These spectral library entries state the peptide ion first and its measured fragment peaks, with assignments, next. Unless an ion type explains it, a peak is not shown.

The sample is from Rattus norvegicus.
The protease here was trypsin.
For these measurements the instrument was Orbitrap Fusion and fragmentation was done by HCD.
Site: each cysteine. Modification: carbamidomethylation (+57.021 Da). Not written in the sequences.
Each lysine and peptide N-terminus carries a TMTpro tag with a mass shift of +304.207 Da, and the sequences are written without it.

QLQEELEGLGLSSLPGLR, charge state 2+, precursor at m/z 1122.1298
155.082 105 internal-PG
158.092 127 y1-NH3
175.119 532 y1
183.149 510 internal-LP-CO
211.144 271 internal-LP
268.166 123 internal-LPG
298.177 94 internal-SLP
305.214 632 cleaved tag
328.198 84 y3-NH3
405.278 238 a1
425.251 547 y4-NH3
433.273 999 b1
442.277 701 y4
518.362 131 a2
546.357 318 b2
555.360 204 y5
642.393 177 y6
646.417 113 a3
674.416 268 b3
729.427 154 y7
803.459 264 b4
899.531 335 y9
904.507 108 a5
932.499 298 b5
1045.583 187 b6
1069.634 534 y11
1113.132 100 precursor-H2O(2+)
1113.619 205 precursor-NH3(2+)
1174.624 197 b7
1198.680 188 y12
1311.762 182 y13
1440.808 156 y14
1569.845 151 y15
1697.909 194 y16
1810.986 130 y17
Confidence in the match: confident, 99%

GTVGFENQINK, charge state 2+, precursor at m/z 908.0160
305.214 948 cleaved tag
334.241 65 a1
362.236 514 b1
435.288 198 a2
445.273 83 b2-H2O
451.320 999 y1
463.283 766 b2
534.357 280 a3
544.342 119 b3-H2O
562.352 609 b3
565.363 955 y2
619.372 430 b4
678.446 260 y3
738.447 101 a5
766.441 304 b5
806.504 101 y4
895.483 248 b6
896.486 262 b6 iso1
899.509 76 precursor-NH3(2+)
903.519 93 y5-NH3
920.547 203 y5
1009.528 200 b7
1049.586 95 y6
1137.586 215 b8
1250.668 95 b9
1253.678 135 y8
Confidence in the match: confident, 99%

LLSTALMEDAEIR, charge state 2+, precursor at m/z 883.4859
158.092 72 y1-NH3
175.119 500 y1
201.087 43 internal-AE
261.090 28 internal-ME
271.176 144 y2-NH3
288.203 733 y2
305.214 437 cleaved tag
316.114 63 internal-EDA
373.208 49 internal-LSTA
376.117 64 internal-MED
390.303 505 a1
400.218 22 y3-NH3
417.245 32 y3
418.298 939 b1
471.256 31 y4-NH3
488.282 999 y4
503.387 28 a2
531.382 243 b2
586.282 48 y5-NH3
590.419 24 a3
600.401 23 b3-H2O
603.309 211 y5
618.413 116 b3
701.450 57 b4-H2O
719.461 107 b4
732.350 41 y6
762.502 23 a5
772.488 43 b5-H2O
790.498 193 b5
863.391 64 y7
875.588 22 a6
903.581 188 b6
976.474 69 y8
1034.621 72 b7
1047.512 99 y9
1148.558 118 y10
1235.589 204 y11
1278.689 82 b9
1348.675 206 y12
1478.771 30 b11
Confidence in the match: confident, 99%

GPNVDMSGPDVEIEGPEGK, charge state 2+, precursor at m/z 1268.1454
212.103 75 internal-PN
213.087 37 internal-PD
227.103 28 internal-PE
305.214 369 cleaved tag
312.155 35 internal-PDV
334.241 57 a1
362.236 599 b1
426.198 50 internal-PNVD
451.320 477 y1
508.341 768 y2
545.334 53 a3
573.331 385 b3
619.375 76 y3-H2O
637.384 41 y3
644.405 268 a4
672.400 312 b4
734.436 558 y4
787.426 837 b5
791.458 999 y5
890.471 64 a6
902.489 129 y6-H2O
918.466 316 b6
920.500 448 y6
977.505 72 a7
987.490 39 b7-H2O
1005.499 258 b7
1033.584 200 y7
1062.521 198 b8
1144.619 39 y8-H2O
1162.628 139 y8
1261.698 121 y9
1274.599 285 b10
1373.667 93 b11
1473.772 62 y11
1502.708 116 b12
1530.794 89 y12
1615.792 52 b13
1617.823 56 y13
1748.861 55 y14
Confidence in the match: confident, 99%